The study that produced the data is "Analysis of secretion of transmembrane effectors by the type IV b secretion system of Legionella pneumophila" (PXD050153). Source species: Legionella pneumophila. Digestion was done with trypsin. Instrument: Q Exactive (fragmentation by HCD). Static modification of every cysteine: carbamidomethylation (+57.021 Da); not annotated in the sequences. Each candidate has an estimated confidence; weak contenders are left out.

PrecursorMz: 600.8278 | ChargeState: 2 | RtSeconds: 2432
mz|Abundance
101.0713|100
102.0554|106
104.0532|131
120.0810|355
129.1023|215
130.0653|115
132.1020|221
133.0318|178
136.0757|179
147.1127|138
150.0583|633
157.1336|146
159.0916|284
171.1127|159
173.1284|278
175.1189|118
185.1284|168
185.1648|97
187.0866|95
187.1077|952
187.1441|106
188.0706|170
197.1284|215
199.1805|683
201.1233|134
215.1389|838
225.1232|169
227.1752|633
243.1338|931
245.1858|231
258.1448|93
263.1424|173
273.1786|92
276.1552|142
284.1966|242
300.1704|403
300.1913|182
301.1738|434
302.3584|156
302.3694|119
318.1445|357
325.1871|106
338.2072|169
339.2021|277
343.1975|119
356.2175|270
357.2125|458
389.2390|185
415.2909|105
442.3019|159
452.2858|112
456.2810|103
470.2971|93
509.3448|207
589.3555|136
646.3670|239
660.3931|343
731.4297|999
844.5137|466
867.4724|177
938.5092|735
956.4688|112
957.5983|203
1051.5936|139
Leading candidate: KPVAIWGDALM [favoured]
Observed mass: 1199.641 Da
Peak annotations:
150.0583,y1
263.1424,y2
509.3448,b5
867.4724,b8
938.5092,b9
1051.5936,b10
104.0532,immonium M
159.0916,immonium W